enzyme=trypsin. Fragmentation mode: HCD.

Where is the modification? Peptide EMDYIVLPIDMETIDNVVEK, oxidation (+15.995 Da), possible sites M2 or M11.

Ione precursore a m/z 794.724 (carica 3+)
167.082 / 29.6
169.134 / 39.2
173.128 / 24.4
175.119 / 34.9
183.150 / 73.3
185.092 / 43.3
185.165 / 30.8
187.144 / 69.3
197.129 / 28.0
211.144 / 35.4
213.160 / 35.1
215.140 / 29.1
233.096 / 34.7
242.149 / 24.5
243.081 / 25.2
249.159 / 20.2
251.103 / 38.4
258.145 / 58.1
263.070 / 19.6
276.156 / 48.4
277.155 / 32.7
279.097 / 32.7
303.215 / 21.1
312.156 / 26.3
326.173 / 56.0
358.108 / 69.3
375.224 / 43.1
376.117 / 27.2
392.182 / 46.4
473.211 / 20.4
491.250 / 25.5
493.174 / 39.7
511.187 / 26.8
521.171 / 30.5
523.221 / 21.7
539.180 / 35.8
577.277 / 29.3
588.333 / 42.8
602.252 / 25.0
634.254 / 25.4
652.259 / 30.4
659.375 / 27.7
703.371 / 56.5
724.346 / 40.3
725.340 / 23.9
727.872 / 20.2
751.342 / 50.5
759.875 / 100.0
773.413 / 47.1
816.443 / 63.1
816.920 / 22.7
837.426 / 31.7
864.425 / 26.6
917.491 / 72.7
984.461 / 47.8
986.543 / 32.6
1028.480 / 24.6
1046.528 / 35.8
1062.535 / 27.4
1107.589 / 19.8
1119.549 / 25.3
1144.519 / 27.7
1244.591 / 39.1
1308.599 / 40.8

The modification is assigned to M11: EMDYIVLPIDM[+15.9949]ETIDNVVEK. The observation of b6 at 751.342, y13++ at 759.875 and y11 at 1308.599 is consistent with M11 and inconsistent with M2.

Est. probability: 99%
Ions assigned: 233.096 a2; 243.081 b2-H2O; 258.145 y2-H2O; 276.156 y2; 326.173 internal PID; 358.108 b3-H2O; 375.224 y3; 376.117 b3; 392.182 internal DYI; 491.250 internal DYIV; 511.187 a4; 521.171 b4-H2O; 523.221 internal MDYI; 539.180 b4; 588.333 y5; 602.252 internal PIDM[+15.9949]E; 634.254 b5-H2O; 652.259 b5; 703.371 y6; 727.872 y13-CH4SO++; 751.342 b6; 759.875 y13++; 816.443 y7; 864.425 b7; 917.491 y8; 1046.528 y9; 1244.591 y11-CH4SO; 1308.599 y11